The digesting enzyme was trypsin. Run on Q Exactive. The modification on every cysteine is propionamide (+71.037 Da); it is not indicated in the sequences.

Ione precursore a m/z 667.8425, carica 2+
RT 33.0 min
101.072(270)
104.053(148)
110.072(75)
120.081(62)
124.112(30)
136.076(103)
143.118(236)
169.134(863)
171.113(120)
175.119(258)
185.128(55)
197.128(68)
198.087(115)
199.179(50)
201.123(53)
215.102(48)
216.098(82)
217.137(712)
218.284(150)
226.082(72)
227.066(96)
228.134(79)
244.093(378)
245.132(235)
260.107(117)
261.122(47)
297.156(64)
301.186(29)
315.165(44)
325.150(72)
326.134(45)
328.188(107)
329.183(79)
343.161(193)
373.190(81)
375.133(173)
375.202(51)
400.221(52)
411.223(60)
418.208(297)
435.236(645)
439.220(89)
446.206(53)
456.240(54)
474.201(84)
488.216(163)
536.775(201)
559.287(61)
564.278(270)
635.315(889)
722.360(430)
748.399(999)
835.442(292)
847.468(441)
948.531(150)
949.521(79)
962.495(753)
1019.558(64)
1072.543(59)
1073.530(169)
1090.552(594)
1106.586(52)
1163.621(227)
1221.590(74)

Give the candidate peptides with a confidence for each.
LMQDVIAEPYR
Probability: 99%

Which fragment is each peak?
[(101.072, "imm(Q)"), (104.053, "imm(M)"), (136.076, "imm(Y)"), (175.119, "y1"), (185.128, "internal IA"), (215.102, "internal DV"), (216.098, "internal QD-CO"), (217.137, "a2"), (244.093, "internal QD"), (245.132, "b2"), (260.107, "internal MQ"), (261.122, "internal PY"), (328.188, "internal DVI"), (343.161, "internal QDV"), (373.190, "b3"), (375.133, "internal MQD"), (411.223, "internal IAEP"), (418.208, "y3-NH3"), (435.236, "y3"), (474.201, "internal MQDV"), (488.216, "b4"), (536.775, "y9-H2O²⁺"), (564.278, "y4"), (635.315, "y5"), (748.399, "y6"), (847.468, "y7"), (962.495, "y8"), (1072.543, "y9-H2O"), (1073.530, "y9-NH3"), (1090.552, "y9"), (1221.590, "y10")]

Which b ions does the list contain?
b2, b3 and b4.

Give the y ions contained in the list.
y1, y3, y4, y5, y6, y7, y8, y9 and y10.

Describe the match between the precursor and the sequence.
The expected m/z is 667.8423, making the error +0.3 ppm.

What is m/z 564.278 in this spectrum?
The m/z 564.278 peak is y4, meaning the last 4 residues (EPYR), charge 1+.